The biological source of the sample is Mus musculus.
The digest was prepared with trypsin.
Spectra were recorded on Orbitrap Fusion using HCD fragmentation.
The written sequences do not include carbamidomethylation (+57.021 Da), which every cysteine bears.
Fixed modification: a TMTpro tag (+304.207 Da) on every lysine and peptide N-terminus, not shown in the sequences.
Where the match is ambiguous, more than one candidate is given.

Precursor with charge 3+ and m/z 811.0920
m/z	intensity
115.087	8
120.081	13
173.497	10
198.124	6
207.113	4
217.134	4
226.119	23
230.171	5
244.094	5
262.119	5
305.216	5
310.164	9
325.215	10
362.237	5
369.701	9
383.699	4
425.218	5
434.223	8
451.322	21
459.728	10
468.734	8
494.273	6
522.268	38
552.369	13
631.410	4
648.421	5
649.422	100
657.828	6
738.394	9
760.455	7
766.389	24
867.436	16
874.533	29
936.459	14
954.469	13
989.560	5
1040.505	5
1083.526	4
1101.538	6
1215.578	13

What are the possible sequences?
GCPFTSFNVQDPQPTK (0.99)

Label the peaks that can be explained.
- F immonium, 120.081
- internal-PQ-CO, 198.124
- internal-PQ, 226.119
- internal-QD, 244.094
- internal-FN, 262.119
- whole tag, 305.216
- y3^2, 325.215
- b1, 362.237
- y1, 451.322
- a2, 494.273
- b2, 522.268
- y2, 552.369
- y3-H2O, 631.410
- y3, 649.422
- a4, 738.394
- y4-NH3, 760.455
- b4, 766.389
- b5, 867.436
- y5, 874.533
- b6-H2O, 936.459
- b6, 954.469
- y6, 989.560
- b7-H2O, 1083.526
- b7, 1101.538
- b8, 1215.578

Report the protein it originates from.
Prostaglandin G/H synthase 2 (Ptgs2, Q05769), residues 560 to 575.

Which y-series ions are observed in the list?
y1, y2, y3, y5 and y6.

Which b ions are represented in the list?
b1, b2, b4, b5, b6, b7 and b8.